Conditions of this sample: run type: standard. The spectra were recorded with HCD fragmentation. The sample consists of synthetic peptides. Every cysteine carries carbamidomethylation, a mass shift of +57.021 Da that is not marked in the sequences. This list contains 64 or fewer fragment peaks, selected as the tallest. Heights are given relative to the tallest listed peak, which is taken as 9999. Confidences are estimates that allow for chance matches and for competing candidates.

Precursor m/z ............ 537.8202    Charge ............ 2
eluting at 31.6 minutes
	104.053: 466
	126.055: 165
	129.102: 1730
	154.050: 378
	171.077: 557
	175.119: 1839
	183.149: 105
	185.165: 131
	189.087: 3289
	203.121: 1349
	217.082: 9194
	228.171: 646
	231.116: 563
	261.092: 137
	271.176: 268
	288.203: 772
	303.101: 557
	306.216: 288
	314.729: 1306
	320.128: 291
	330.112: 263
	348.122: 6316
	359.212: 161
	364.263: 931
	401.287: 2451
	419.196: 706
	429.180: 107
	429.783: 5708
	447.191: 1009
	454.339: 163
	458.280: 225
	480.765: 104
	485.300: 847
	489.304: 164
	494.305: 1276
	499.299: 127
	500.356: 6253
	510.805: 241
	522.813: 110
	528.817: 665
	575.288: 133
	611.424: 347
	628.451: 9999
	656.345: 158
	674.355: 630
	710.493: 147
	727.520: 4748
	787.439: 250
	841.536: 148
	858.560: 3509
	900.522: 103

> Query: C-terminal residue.
Arginine (R)

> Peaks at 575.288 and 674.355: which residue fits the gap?
It works out to 99.067, which fits valine (V) (residue mass 99.068).

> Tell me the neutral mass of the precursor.
It comes to 1073.626 Da, via (m/z − 1.00728) × 2.

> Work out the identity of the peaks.
175.119 [y1+]; 288.203 [y2+]; 401.287 [y3+]; 500.356 [y4+]; 628.451 [y5+]; 314.729 [y5++]; 727.520 [y6+]; 364.263 [y6++]; 858.560 [y7+]; 429.783 [y7++]; 494.305 [y8++]; 217.082 [b2+]; 348.122 [b3+]; 447.191 [b4+]; 575.288 [b5+]; 674.355 [b6+]; 787.439 [b7+]; 900.522 [b8+]; 271.176 [y2-NH3+]; 611.424 [y5-NH3+]; 306.216 [y5-NH3++]; 710.493 [y6-NH3+]; 841.536 [y7-NH3+]; 485.300 [y8-H2O++]; 330.112 [b3-H2O+]; 429.180 [b4-H2O+]; 656.345 [b6-H2O+]; 189.087 [a2+]; 320.128 [a3+]; 419.196 [a4+]; 528.817 [parent-H2O++]; 203.121 [internal-MV-CO]; 228.171 [internal-VK]; 231.116 [internal-MV]; 261.092 [internal-EM]; 359.212 [internal-MVK]; 454.339 [internal-KVIL]; 458.280 [internal-MVKV]; 104.053 [M immonium]

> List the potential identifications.
SEMVKVILR [confident]

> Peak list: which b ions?
b2, b3, b4, b5, b6, b7 and b8.

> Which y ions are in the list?
y1, y2, y3, y4, y5, y6, y7 and y8.